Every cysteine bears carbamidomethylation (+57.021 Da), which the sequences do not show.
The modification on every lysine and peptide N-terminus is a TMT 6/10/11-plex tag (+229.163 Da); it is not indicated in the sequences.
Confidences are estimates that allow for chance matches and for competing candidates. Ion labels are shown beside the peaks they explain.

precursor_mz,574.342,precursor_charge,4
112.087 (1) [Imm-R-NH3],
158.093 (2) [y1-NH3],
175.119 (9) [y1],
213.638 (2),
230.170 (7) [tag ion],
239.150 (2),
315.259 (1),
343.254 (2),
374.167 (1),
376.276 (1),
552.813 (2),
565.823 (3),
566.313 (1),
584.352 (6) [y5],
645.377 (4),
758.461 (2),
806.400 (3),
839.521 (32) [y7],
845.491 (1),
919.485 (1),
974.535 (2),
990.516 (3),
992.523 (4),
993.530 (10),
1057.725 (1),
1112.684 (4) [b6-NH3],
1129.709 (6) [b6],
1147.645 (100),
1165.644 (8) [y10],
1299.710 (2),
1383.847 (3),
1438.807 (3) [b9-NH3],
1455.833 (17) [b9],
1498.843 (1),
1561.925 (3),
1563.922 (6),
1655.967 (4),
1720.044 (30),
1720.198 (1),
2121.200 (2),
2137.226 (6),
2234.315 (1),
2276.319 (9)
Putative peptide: KLTGRDPNDVRPIQAR
Assignment confidence: fairly high, 90%
PTMs: only the fixed ones
Formula: C93[13C]8H174N30[15N]2O28
Intensity explained: 30%
Backbone bonds with an ion: 4 of 15
Protein match: Pinin (PNN, Q9H307)
Precursor neutral mass: 2293.339 Da

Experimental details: The sample was taken from Homo sapiens. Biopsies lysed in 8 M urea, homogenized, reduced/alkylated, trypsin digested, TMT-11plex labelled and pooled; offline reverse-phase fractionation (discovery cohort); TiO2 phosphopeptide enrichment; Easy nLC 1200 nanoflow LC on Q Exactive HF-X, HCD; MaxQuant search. Sample conditions: material: esophageal biopsy; multiplexed: Barrett's esophagus, paired adjacent normal and non-Barrett's control biopsies. Digestion of the proteins employed trypsin. Measurements were performed with Q Exactive HF-X as the instrument. Fragments with a clear isotope pattern were recalculated as singly charged ions.